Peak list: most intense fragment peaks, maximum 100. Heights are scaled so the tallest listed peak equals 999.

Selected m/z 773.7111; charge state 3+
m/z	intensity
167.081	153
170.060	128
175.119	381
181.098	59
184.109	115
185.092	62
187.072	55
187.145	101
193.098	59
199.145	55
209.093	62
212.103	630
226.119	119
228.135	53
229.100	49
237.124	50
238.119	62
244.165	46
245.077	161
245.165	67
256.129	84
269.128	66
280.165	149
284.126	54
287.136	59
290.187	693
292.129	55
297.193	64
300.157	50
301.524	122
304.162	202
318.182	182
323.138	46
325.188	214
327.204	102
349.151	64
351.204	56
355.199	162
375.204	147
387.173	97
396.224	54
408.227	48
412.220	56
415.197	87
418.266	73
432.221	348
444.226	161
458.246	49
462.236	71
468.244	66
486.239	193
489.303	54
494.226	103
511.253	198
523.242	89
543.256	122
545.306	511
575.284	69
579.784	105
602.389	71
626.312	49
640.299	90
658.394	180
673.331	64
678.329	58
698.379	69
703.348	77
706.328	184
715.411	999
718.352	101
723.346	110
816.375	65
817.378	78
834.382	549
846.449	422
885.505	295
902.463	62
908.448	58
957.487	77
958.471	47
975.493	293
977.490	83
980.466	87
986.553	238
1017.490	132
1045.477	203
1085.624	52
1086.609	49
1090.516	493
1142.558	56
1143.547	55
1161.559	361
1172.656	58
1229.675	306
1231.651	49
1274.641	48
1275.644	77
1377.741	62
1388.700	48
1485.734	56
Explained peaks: 175.119 (y1), 304.162 (y2), 432.221 (y3), 545.306 (y4), 658.394 (y5), 715.411 (y6), 846.449 (y7), 975.493 (y8), 1090.516 (y9), 1161.559 (y10), 1274.641 (y11), 1485.734 (y13), 229.100 (b2), 387.173 (b4), 486.239 (b5), 543.256 (b6), 706.328 (b7), 834.382 (b8), 1045.477 (b10), 287.136 (y2-NH3), 415.197 (y3-NH3), 698.379 (y6-NH3), 957.487 (y8-H2O), 958.471 (y8-NH3), 1143.547 (y10-H2O), 908.448 (y16-H2O^2), 816.375 (b8-H2O), 458.246 (a5), 678.329 (a7), 1017.490 (a10), 167.081 (int. PS-H2O), 184.109 (int. PN-CO), 185.092 (int. PS), 187.072 (int. AD), 212.103 (int. PN), 226.119 (int. QP), 228.135 (int. NL), 238.119 (int. PSA-H2O), 245.077 (int. DE), 256.129 (int. PSA), 292.129 (int. YQ), 300.157 (int. LAD), 325.188 (int. PNL), 349.151 (int. GYQ), 355.199 (int. PSAV), 396.224 (int. PNLA), 412.220 (int. PSAVG), 511.253 (int. PNLAD), 575.284 (int. PSAVGY), 640.299 (int. PNLADE)
Peptide call: MPSAVGYQPNLADEMGLLQER (very high, 99%)
Calculated mass: 2318.1035 Da
Precursor mass error: +3.4 ppm
Backbone bonds with an ion: 17 of 20
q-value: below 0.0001
From protein: ATP synthase subunit beta (atpD, A0ABY6IBQ4)
Stretches of unproven order: M1-P2, S3-A4, P9-N10

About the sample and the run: Source species: Streptomyces peucetius subsp. caesius. The proteins underwent trypsin digestion. Acquisition details: instrument Q Exactive HF, fragmentation HCD.